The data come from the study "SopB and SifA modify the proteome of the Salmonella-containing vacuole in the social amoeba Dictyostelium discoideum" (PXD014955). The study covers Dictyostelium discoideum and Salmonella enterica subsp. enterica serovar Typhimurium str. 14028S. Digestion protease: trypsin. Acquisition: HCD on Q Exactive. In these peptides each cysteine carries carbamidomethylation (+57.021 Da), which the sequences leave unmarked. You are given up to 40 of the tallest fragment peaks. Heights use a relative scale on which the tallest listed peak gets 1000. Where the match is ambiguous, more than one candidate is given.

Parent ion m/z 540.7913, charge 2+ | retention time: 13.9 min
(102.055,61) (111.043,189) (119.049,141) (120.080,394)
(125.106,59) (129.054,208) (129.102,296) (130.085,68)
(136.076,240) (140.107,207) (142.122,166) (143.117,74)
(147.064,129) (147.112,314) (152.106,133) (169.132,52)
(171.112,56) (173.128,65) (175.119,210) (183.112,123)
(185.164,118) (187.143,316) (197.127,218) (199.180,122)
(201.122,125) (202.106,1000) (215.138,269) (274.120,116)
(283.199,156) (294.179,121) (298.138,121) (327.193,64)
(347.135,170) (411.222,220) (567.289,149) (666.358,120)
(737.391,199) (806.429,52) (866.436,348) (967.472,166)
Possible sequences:
* LTEAVCLFK, 0.99
PTMs: only the fixed ones; Chemical formula: C49H81N11O14S; Calculated mass: 1079.5685 Da; Mass error: -0.4 ppm; Share of listed intensity explained: 41%; Cleavages seen: 7 of 8; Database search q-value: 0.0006; Species: Dictyostelium discoideum; Order taken from the database: C6-L7
Labelled peaks:
* 102.055 = immonium E
* 120.080 = immonium F
* 129.102 = y1-H2O
* 130.085 = y1-NH3
* 147.112 = y1
* 187.143 = a2
* 197.127 = b2-H2O
* 215.138 = b2
* 294.179 = y2
* 567.289 = y4
* 666.358 = y5
* 737.391 = y6
* 866.436 = y7
* 967.472 = y8